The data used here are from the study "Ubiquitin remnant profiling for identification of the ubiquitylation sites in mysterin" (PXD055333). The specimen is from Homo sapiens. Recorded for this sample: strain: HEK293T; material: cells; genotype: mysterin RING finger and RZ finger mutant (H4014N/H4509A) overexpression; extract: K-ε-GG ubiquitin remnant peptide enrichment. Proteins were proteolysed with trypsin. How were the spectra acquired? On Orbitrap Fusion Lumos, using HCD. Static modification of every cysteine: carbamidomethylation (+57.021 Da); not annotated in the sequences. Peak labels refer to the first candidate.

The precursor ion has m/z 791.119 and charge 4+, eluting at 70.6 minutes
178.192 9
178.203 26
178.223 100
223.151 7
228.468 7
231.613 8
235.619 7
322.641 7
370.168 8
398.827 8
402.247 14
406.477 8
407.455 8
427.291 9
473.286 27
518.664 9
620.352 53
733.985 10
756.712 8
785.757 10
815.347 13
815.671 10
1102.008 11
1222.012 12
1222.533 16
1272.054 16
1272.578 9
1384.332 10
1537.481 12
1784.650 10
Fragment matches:
* 620.352 = y6
* 473.286 = y5
* 402.247 = y4
* 1222.012 = b19++
* 733.985 = b17+++
Call: LCQK(+114.04)SNDISIHHFTCDEENVFAAVGR
Conf.: 60%
Competing matches: something else [40%]
Neutral mass: 3160.447 Da